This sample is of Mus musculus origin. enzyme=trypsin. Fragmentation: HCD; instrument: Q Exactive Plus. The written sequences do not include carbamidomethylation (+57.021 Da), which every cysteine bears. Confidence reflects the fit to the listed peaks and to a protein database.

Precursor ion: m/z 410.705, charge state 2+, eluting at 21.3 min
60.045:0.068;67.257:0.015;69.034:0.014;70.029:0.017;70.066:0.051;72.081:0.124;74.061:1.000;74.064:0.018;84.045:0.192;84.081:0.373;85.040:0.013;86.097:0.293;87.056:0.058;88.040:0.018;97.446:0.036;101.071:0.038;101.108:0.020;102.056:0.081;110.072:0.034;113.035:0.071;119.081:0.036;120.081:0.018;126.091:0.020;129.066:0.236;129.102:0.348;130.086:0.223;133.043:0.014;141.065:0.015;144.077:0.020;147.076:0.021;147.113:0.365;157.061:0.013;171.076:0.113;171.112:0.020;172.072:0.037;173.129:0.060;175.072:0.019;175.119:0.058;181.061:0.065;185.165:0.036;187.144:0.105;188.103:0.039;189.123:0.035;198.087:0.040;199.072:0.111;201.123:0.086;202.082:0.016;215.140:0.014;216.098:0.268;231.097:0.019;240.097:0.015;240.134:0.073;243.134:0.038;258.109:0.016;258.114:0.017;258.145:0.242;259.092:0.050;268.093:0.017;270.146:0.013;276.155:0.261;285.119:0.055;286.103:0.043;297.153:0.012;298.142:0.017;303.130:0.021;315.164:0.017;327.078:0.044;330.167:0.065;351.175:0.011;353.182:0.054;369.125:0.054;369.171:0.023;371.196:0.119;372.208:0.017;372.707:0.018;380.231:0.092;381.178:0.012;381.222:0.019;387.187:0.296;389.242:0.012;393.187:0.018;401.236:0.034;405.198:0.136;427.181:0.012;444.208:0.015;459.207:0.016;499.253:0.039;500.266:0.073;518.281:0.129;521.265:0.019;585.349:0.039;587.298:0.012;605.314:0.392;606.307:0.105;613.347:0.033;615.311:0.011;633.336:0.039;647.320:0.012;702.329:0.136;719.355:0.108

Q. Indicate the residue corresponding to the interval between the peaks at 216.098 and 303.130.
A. The difference is 87.032, which corresponds to serine (S), residue mass 87.032.

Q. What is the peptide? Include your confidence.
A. {"TNSLEEK": 0.99}

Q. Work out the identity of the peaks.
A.
  147.113 y1
  276.155 y2
  405.198 y3
  518.281 y4
  605.314 y5
  719.355 y6
  216.098 b2
  303.130 b3
  129.102 y1-H2O
  130.086 y1-NH3
  258.145 y2-H2O
  387.187 y3-H2O
  500.266 y4-H2O
  587.298 y5-H2O
  702.329 y6-NH3
  351.175 y6-H2O^2
  198.087 b2-H2O
  199.072 b2-NH3
  285.119 b3-H2O
  286.103 b3-NH3
  74.061 a1
  188.103 a2
  173.129 int(SL-CO)
  201.123 int(SL)
  202.082 int(NS)
  215.140 int(LE-CO)
  231.097 int(EE-CO)
  243.134 int(LE)
  259.092 int(EE)
  297.153 int(NSL-H2O)
  315.164 int(NSL)
  330.167 int(SLE)
  444.208 int(NSLE)
  459.207 int(SLEE)
  60.045 imm. S
  84.045 imm. E-H2O
  84.081 imm. K-NH3
  86.097 imm. L/I
  87.056 imm. N
  101.108 imm. K
  102.056 imm. E

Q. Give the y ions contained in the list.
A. y1, y2, y3, y4, y5 and y6.

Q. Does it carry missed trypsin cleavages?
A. Missed sites: 0.

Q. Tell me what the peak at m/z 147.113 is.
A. The identity of the m/z 147.113 peak is y1: the last residue (K), charge 1+.